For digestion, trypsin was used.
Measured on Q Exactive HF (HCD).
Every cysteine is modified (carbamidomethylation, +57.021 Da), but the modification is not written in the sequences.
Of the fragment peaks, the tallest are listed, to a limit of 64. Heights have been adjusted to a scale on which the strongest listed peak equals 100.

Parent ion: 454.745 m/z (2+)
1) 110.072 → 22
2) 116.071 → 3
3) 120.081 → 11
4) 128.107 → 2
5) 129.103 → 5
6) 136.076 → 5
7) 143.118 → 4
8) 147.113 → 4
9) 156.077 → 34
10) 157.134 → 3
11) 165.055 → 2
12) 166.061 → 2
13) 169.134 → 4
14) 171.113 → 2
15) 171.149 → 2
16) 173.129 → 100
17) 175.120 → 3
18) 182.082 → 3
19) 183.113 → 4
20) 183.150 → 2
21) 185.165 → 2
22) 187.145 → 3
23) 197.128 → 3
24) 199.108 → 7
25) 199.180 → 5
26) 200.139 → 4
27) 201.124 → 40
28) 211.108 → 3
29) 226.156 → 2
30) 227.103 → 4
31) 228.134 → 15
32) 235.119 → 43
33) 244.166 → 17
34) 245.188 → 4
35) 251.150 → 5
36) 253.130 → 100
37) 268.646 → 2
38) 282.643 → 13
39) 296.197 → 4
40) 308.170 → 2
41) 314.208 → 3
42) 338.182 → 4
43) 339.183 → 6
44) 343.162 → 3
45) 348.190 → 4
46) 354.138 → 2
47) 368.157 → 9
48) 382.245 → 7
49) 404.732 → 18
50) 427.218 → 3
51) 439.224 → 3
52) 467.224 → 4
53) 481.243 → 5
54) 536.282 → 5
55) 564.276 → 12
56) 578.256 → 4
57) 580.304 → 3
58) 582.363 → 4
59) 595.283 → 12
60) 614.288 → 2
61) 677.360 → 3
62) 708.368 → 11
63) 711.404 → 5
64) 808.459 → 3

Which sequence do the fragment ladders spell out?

The 2+ precursor ion, m/z 454.745, has neutral mass 907.475 Da.

Here is the y series, read from the C-terminus and starting from water plus a proton (19.018):
y1 156.077: +137.059 = H
y2 253.130: +97.053 = P
y3 368.157: +115.027 = D
y4 481.243: +113.086 = L/I
y5 595.283: +114.040 = N
y6 708.368: +113.085 = L/I
Difference between MH+ and the last y ion: 200.11 = perhaps L/I + S, or T + V (order unknown)

With a proton (1.007) as the starting point, the b ladder from the N-terminus reads:
b2 201.124: +200.117 = perhaps L/I + S, or T + V (order unknown)
b3 314.208: +113.084 = L/I

Combined: (200.117 Da)LNLDPH. These steps give only the mass of each gap. I and L are not distinguished.

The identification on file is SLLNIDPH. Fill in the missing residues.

200.117 Da is SL, whose residues add up to 200.116.
Total: 907.476 Da calculated, 907.475 Da from the precursor.

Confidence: very strong, 99%
Annotation: 173.129 is a2, 253.130 is y2, 235.119 is y2-H2O, 201.124 is b2, 156.077 is y1, 110.072 is imm. H, 228.134 is internal LN, 595.283 is y5, 708.368 is y6, 368.157 is y3, 481.243 is y4, 200.139 is internal LN-CO, 296.197 is b3-H2O, 183.113 is b2-H2O, 578.256 is y5-NH3, 343.162 is internal NID, 314.208 is b3